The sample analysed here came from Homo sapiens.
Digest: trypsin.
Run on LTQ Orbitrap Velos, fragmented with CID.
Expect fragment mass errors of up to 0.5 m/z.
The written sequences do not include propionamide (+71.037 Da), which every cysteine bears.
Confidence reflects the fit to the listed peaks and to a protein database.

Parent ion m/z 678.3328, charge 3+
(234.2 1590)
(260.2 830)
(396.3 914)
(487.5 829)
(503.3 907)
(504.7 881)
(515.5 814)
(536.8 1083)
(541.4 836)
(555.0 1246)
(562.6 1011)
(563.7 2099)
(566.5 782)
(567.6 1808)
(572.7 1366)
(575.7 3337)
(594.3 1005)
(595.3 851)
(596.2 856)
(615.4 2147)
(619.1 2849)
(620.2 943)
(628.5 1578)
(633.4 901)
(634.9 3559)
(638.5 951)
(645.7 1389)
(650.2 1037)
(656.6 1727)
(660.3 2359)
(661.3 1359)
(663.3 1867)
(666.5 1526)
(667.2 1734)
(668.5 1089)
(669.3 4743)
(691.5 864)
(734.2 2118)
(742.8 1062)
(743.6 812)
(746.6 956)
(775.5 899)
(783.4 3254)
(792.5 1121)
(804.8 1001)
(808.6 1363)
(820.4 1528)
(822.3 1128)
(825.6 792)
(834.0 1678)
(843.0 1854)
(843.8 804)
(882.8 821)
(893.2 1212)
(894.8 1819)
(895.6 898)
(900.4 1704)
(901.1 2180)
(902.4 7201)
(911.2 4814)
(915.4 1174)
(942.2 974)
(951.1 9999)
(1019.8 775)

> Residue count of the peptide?
18 residues long.

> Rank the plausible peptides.
VLYDAEISQIHQSVTDTN
Assignment confidence: near certain
Other possibilities: none

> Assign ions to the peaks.
* 234.2 = y2
* 566.5 = b10^2+
* 615.4 = y11^2+
* 691.5 = b6
* 742.8 = b13^2+
* 783.4 = b14-18^2+
* 792.5 = b14^2+
* 843.0 = b15^2+
* 900.4 = b16^2+
* 911.2 = y16^2+
* 951.1 = b17^2+
* 1019.8 = b9

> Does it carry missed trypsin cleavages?
No missed cleavages.

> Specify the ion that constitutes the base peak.
That's b17^2+ at m/z 951.1, in other words the first 17 residues (VLYDAEISQIHQSVTDT), charge 2+.